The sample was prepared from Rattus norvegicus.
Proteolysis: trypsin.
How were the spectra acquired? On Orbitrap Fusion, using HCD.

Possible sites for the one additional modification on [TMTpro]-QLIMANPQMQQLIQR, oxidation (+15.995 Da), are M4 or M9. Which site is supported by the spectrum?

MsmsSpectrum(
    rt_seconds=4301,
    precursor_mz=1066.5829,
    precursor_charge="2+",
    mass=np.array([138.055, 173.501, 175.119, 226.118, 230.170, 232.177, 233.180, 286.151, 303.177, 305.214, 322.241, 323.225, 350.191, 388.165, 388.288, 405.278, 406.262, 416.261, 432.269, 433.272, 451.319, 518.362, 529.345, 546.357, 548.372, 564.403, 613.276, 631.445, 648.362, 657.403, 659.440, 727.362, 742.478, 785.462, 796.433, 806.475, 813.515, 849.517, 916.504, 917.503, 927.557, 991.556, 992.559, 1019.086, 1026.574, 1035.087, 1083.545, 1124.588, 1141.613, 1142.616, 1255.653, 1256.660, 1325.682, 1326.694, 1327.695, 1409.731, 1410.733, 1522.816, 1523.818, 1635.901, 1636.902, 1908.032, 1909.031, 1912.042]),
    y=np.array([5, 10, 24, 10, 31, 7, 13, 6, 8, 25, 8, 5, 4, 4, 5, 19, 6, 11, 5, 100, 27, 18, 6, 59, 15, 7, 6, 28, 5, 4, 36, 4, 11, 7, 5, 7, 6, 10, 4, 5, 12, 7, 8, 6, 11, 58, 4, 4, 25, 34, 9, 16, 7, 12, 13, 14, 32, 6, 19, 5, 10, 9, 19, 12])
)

It sits on M4: [TMTpro]-QLIM[Oxidation]ANPQMQQLIQR. The fragment evidence, y9 at 1141.613, y10 at 1255.653 and y11 at 1326.694, agrees with M4 but not with M9.

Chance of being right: 0.99
Fragment ions: y1 175.119, int PQ 226.118, y2-17 286.151, y2 303.177, tag ion 305.214, int QMQ 388.165, a1 405.278, y3 416.261, b1 433.272, a2 518.362, y4 529.345, b2 546.357, int PQMQQ 613.276, a3 631.445, y5 657.403, b3 659.440, b4-64 742.478, y6 785.462, b4 806.475, b5-64 813.515, y7 916.504, y7 iso1 917.503, b6-64 927.557, b6 991.556, b6 iso1 992.559, y9-17 1124.588, y9 1141.613, y9 iso1 1142.616, y10 1255.653, y11 1326.694, y11 iso1 1327.695, y12-64 1409.731, y13-64 1522.816, y14-64 1635.901